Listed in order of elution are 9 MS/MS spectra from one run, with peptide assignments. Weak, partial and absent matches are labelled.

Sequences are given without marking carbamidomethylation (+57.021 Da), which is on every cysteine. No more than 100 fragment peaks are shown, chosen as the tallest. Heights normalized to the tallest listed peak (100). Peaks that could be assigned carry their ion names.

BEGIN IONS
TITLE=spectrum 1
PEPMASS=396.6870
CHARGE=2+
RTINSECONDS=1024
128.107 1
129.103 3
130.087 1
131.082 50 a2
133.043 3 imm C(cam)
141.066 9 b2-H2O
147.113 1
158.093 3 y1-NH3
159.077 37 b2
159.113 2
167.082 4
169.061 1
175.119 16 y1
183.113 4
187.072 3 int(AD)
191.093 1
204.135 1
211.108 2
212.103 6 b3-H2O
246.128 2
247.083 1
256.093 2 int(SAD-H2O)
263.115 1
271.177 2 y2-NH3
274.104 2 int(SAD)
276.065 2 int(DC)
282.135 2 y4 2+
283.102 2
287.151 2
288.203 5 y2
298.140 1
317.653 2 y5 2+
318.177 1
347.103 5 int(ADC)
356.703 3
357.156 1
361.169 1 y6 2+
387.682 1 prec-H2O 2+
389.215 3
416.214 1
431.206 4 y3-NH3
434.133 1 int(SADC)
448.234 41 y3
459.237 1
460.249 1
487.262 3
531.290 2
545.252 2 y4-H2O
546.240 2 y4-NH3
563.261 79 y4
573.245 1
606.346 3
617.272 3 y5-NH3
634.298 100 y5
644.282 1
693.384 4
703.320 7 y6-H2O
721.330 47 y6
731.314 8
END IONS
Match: ASADCLR - fairly confident

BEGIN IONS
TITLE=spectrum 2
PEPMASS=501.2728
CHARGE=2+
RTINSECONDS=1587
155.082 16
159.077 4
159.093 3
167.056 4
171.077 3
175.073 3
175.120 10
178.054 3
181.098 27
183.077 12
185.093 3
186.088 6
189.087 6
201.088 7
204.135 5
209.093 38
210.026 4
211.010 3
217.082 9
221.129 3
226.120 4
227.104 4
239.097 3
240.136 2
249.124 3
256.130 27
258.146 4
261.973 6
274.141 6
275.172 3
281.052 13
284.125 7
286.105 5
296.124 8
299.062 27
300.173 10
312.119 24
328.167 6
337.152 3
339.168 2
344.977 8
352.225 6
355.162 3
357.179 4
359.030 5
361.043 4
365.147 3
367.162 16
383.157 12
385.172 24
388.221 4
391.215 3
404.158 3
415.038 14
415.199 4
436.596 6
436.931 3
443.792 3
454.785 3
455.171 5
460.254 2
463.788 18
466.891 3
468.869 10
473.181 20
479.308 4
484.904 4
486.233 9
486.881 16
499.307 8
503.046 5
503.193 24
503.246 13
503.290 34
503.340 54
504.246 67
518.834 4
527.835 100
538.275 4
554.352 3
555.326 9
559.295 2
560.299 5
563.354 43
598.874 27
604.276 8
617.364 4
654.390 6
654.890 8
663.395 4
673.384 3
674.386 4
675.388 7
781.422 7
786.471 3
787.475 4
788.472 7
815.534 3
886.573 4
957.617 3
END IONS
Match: unidentified

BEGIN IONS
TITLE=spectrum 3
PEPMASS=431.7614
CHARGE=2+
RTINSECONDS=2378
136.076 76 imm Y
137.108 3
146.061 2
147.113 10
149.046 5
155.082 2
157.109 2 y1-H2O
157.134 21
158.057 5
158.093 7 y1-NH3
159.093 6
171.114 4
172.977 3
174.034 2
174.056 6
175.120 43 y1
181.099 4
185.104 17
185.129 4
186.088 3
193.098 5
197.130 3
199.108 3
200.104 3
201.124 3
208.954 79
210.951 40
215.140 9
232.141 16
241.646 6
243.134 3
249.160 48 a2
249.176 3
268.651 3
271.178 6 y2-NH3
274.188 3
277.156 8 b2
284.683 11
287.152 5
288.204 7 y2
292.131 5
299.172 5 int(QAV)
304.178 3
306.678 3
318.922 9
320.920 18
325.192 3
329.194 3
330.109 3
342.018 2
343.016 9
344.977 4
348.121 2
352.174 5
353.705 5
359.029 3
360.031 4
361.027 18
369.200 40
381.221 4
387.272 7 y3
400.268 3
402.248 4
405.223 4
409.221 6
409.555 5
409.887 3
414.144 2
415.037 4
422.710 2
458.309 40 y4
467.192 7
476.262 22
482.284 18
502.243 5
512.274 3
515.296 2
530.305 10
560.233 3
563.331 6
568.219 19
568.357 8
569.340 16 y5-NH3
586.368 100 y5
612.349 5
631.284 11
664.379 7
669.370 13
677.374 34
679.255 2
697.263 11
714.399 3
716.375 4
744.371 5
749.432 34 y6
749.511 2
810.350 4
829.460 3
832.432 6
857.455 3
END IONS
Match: LYQAVIR - fairly confident

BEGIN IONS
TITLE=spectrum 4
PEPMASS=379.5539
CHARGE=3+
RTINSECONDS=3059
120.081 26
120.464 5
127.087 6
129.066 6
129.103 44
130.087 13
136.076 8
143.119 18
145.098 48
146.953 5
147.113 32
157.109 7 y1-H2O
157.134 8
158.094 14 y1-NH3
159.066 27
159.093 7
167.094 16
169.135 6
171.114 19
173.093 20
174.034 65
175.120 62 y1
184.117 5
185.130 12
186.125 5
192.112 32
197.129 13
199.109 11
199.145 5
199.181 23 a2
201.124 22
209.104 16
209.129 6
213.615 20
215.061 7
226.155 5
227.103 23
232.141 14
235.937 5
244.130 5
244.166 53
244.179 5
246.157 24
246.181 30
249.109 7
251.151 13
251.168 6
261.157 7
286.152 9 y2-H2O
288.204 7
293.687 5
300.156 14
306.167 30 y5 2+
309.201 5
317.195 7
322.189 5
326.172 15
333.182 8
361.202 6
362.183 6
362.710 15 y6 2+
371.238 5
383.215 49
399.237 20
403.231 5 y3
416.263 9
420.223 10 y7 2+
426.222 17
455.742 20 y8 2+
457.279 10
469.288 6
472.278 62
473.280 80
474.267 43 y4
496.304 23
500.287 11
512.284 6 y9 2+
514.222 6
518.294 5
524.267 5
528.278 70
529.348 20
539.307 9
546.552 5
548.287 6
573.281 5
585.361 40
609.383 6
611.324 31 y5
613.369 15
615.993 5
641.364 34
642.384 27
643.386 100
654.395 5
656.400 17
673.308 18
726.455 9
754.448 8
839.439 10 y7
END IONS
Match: LLADLHAVER - confident

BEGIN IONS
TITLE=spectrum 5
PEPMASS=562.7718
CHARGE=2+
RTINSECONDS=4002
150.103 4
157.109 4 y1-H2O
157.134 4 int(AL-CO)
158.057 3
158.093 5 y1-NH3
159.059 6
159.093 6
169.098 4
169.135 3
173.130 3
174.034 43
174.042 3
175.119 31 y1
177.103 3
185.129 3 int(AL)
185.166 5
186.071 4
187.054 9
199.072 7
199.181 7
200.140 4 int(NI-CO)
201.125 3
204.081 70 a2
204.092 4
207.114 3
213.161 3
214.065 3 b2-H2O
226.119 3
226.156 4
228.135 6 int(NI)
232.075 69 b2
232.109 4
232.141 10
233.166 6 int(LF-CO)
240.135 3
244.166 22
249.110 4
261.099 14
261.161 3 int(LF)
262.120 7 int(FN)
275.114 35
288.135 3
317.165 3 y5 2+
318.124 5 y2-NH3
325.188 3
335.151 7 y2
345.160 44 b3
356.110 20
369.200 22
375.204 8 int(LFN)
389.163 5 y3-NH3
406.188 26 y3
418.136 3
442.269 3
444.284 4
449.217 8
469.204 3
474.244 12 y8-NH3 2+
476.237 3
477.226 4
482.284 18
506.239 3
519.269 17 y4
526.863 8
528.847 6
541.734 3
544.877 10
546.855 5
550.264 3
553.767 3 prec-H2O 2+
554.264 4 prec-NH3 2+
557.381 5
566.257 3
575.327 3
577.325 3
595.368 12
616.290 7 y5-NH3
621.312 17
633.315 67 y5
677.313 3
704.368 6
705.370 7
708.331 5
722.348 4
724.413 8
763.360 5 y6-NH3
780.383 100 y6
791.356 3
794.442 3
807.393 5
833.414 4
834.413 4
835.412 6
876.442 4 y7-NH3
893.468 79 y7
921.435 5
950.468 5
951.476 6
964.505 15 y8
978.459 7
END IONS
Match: CALFNIACR - confident
Another precursor seems to contribute: DKVVSSSFEEMSLPK, charge 3, m/z 561.62; its peaks: 244.166 y2, 442.269 b4, 444.284 y4, 575.327 y5, 704.368 y6, 833.414 y7

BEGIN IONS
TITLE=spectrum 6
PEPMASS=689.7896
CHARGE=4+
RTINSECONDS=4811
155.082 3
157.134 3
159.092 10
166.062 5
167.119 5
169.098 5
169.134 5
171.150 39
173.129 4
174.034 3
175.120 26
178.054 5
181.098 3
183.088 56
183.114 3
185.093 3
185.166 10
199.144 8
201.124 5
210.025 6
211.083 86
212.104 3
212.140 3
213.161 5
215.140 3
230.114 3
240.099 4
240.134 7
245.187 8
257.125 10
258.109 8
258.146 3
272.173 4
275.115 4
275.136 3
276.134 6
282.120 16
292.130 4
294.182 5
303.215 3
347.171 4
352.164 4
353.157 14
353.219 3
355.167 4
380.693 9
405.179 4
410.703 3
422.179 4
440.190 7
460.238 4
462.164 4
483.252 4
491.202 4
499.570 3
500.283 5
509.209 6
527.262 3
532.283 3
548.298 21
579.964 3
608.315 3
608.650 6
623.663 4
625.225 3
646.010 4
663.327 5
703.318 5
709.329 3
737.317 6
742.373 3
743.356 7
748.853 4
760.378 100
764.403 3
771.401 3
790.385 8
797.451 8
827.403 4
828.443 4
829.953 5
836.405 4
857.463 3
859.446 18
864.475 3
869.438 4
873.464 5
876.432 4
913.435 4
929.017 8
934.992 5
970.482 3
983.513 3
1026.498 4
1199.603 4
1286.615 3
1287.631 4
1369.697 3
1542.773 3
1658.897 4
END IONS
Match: none found

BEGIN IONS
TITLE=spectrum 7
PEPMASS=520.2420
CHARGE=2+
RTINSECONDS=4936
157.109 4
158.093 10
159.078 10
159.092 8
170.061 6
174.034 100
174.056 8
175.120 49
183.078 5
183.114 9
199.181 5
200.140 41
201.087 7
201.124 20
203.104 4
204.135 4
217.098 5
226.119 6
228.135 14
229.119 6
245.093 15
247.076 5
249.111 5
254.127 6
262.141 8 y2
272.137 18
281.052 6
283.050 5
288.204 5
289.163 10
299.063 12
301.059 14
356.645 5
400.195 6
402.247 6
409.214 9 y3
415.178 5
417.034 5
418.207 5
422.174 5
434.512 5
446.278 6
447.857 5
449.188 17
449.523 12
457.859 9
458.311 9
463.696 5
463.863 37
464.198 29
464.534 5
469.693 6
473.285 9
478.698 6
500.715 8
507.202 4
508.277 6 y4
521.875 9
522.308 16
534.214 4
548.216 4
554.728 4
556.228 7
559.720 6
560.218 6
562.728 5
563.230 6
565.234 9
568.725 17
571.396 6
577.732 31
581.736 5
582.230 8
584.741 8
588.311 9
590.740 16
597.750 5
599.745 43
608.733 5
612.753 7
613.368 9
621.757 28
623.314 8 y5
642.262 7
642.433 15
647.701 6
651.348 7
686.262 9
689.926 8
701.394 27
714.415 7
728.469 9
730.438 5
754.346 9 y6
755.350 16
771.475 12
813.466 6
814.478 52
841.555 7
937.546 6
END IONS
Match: DGIMDVFDK - leaning

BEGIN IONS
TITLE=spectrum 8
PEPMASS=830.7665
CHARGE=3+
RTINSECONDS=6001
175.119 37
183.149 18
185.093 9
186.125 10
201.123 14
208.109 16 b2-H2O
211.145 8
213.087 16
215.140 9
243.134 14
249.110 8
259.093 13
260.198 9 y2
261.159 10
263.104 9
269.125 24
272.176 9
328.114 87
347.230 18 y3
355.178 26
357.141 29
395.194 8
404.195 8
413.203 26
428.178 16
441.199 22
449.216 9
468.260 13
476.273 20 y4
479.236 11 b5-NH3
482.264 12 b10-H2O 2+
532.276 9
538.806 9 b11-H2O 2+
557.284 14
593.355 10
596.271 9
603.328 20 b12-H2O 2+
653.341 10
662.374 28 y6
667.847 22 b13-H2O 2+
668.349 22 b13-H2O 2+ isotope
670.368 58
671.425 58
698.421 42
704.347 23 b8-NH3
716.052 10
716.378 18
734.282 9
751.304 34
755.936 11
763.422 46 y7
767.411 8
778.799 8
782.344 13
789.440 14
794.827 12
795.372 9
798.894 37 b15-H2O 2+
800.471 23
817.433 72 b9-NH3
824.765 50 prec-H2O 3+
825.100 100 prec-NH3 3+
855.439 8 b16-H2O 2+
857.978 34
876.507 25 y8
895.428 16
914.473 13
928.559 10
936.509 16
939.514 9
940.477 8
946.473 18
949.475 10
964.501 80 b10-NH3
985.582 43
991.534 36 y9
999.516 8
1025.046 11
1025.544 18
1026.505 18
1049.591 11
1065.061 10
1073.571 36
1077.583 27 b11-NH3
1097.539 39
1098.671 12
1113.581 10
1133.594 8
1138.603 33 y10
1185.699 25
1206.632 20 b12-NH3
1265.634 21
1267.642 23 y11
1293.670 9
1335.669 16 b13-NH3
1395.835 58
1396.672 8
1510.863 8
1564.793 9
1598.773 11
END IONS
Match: QPGGRPGALFLEEFDITSVESLK - confident

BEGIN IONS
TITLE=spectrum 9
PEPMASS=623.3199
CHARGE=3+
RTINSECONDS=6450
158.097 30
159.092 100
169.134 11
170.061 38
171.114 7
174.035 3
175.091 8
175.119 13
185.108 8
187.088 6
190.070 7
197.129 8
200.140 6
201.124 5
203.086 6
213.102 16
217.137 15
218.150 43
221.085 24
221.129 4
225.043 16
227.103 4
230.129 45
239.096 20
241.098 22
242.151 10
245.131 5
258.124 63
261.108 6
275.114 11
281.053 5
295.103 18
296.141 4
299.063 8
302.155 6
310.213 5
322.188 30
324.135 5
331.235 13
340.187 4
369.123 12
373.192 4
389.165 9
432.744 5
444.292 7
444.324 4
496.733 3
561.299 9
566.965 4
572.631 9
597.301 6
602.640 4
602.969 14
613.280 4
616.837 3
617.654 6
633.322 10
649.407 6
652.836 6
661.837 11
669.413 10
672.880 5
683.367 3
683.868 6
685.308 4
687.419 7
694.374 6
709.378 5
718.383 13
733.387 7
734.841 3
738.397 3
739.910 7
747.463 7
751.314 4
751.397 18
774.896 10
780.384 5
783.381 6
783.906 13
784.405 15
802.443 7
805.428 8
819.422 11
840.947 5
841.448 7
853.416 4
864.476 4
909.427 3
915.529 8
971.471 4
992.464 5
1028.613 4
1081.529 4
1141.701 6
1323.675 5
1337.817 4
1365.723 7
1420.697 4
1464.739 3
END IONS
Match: unknown

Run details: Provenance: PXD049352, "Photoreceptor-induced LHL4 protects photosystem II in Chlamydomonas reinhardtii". The sample is from Chlamydomonas reinhardtii. The peptides come from proteins digested with trypsin. Spectrometer: Orbitrap Exploris 480.